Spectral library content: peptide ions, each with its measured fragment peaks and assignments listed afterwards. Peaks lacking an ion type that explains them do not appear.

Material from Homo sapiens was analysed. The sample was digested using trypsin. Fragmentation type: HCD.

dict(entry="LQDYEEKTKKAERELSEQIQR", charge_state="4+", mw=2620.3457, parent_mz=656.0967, masses=[101.072,102.056,136.076,175.119,225.124,242.150,357.177,615.352,623.323,623.819,632.335,658.363,679.854,701.376,743.905,744.402,755.737,794.078,807.944,836.763,858.479,922.517,987.041,1051.580], heights=[10,15,44,19,16,30,6,8,9,22,9,9,9,9,16,16,27,100,8,19,20,8,6,7], ann=["Imm-Q","Imm-E","Imm-Y","y1","b2-NH3","b2","b3","y15+++","b10-H2O++","b10-NH3++","b10++","y16+++","y11++","y17+++","y12++","y12++ isotope","y18+++","y19+++","y13++","y20+++","y14++","y15++","y16++","y17++"])
Estimated probability: 0.99

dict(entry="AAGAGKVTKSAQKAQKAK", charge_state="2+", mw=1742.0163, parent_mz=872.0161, masses=[129.103,186.124,200.104,243.144,271.140,328.160,346.246,456.254,527.335,537.316,545.345,555.327,656.374,699.394,763.444,784.470,789.961,798.964,800.985,863.011,863.508,959.569,1087.660,1188.706,1269.749,1287.772], heights=[46,50,31,18,20,15,16,27,16,16,23,84,17,22,56,16,48,85,24,76,100,31,17,74,17,50], ann=["y1-H2O","int GK","b3","a4","b4","b5","y3","b6","a7","b7-H2O","y5","b7","b8","b15++","b16++","b9","b17-H2O++","b17++","y16++","parent-H2O++","parent-NH3++","y9","y10","y11","b14","y12"])
Estimated probability: 0.99

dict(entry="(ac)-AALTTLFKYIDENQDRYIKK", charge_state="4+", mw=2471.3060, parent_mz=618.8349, masses=[102.055,114.055,120.081,129.102,130.086,136.076,147.113,157.133,185.092,185.128,187.145,201.123,215.139,229.118,270.181,298.176,532.797,597.319,654.829,655.330,658.357,692.035,711.374,725.720,763.417,787.095,787.429,792.905,856.949,857.447,930.488,1088.088], heights=[15,27,51,68,16,28,34,47,46,31,17,40,24,19,18,27,11,19,16,22,17,37,28,100,44,39,71,33,27,33,27,16], ann=["Imm-E","b1","Imm-F","y1-H2O","y1-NH3","Imm-Y","y1","int AL-CO","b2","int AL","int LT-CO","int ID-CO","int LT","int ID","a3","b3","y8++","y9++","y10++","y10++ isotope","y15+++","y16+++","y11++","y17+++","y18+++","y19+++","y19+++ isotope","y12++","y13++","y13++ isotope","y14++","y17++"])
Estimated probability: 0.99

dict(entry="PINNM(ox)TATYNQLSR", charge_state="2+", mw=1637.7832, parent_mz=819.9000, masses=[175.120,183.150,211.146,229.095,262.153,325.189,375.237,422.210,503.299,569.242,600.318,617.340,780.407,881.453,952.493,1053.537,1200.572], heights=[10,100,38,6,36,34,25,6,12,5,8,46,61,67,79,68,7], ann=["y1","a2","b2","int NN","y2","b3","y3","b4-NH3","y4","b5-NH3","y5-NH3","y5","y6","y7","y8","y9","y10"])
Estimated probability: 0.99